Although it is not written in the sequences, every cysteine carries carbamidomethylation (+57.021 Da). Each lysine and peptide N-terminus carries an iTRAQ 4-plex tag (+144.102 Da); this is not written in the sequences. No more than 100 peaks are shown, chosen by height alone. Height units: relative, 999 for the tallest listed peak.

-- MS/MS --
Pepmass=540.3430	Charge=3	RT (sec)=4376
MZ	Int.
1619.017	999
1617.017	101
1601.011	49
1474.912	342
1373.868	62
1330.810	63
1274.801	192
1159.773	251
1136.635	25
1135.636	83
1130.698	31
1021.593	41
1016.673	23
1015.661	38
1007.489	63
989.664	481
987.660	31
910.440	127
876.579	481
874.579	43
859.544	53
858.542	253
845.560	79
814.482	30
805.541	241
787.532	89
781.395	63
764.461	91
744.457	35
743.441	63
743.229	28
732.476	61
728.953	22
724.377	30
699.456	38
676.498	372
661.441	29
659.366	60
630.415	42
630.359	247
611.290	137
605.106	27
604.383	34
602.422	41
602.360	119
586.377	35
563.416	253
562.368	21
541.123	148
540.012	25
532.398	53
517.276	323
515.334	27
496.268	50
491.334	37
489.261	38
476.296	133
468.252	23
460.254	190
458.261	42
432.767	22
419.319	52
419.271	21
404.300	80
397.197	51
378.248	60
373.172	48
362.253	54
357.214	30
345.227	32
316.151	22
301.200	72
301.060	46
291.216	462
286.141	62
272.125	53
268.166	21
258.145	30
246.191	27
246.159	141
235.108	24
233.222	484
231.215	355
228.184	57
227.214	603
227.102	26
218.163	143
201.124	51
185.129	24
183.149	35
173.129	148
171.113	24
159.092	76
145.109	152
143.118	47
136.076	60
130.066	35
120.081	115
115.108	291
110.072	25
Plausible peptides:
- TVDGILAELKK (confident, 99%)
Modified residues: only the fixed ones | Theoretical neutral mass: 1618.0031 Da | Cleavages seen: 10 of 10 | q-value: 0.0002 | Protein match: NAD(P) transhydrogenase subunit beta (pntB, A0A1D3HBC6) | Order taken from the database: none
Peaks accounted for:
- 115.108: tag reporter
- 145.109: intact tag
- 218.163: a1
- 246.159: b1
- 272.125: VDG internal
- 286.141: DGI internal
- 291.216: y1
- 345.227: b2
- 460.254: b3
- 515.334: ELK internal
- 517.276: b4
- 563.416: y2
- 630.359: b5
- 676.498: y3
- 743.441: b6
- 787.532: y4-H2O
- 805.541: y4
- 814.482: b7
- 876.579: y5
- 989.664: y6
- 1159.773: y8
- 1274.801: y9
- 1373.868: y10
- 1619.017: p

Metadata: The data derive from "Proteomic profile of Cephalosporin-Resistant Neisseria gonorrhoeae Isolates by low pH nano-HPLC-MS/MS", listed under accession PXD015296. Species of origin: Neisseria gonorrhoeae. Sample conditions: material: cells; medium: GC agar; time: 20 h growth; extract: whole-cell lysate, tryptic peptides; itraq channels: reference strain ATCC 49226 (114) and three cephalosporin-resistant clinical isolates (115, 116, 117). Protein cleavage by trypsin. The peptides were measured on Q Exactive.